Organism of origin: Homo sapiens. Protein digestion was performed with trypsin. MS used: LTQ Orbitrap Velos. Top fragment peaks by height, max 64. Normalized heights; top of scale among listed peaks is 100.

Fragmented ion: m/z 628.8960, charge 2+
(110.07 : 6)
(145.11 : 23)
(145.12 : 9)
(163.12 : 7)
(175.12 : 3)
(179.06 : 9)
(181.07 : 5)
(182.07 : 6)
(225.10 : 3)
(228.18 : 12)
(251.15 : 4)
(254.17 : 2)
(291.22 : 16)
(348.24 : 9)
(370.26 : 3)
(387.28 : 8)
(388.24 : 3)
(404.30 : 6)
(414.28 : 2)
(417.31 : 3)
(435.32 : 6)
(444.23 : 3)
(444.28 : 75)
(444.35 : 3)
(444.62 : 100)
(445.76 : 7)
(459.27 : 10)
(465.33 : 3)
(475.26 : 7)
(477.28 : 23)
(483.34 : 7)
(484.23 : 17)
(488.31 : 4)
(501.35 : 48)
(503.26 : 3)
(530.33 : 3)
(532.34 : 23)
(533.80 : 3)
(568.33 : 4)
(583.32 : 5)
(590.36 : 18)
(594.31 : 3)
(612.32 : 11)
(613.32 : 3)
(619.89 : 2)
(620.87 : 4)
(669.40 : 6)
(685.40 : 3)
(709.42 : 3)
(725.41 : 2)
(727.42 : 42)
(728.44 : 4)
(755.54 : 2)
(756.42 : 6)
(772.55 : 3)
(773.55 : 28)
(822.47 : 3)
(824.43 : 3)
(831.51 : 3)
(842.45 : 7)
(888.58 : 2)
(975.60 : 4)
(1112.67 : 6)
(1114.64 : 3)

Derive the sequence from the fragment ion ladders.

Given a precursor m/z of 628.8960 and a charge of 2+, the neutral mass equals 1255.777 Da.

y ladder, read from the C-terminal end, beginning with water plus a proton (19.018):
y1 291.22: +272.20 = K(+144.10)
y2 404.30: +113.08 = L/I
y3 501.35: +97.05 = P
y4 773.55: +272.20 = K(+144.10)
y5 888.58: +115.03 = D
y6 975.60: +87.02 = S
Spacing between the final y ion and MH+: 281.18 = H with the terminal +144.10

For the b series, read from the N-terminus and start from a proton (1.007):
b? 484.23: +483.22 = an unread stretch
b? 756.42: +272.19 = K(+144.10)
Whole peptide (MH+, less water) minus the last b ion: 482.35 = an unread stretch

Matched peptide: (itraq4)-HSDK(itraq4)PLK(itraq4). Calculated mass: 1255.761 Da. The steps do not tell L from I, so the letters chosen there are not shown by the ladders.

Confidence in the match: 90%
Assignments:
* 110.07 = immonium H
* 254.17 = a1
* 291.22 = y1
* 387.28 = y4++
* 404.30 = y2
* 475.26 = int. SDK(itraq4)
* 483.34 = y3-H2O
* 484.23 = b3
* 488.31 = y6++
* 501.35 = y3
* 619.89 = p-H2O++
* 755.54 = y4-H2O
* 756.42 = b4
* 773.55 = y4
* 888.58 = y5
* 975.60 = y6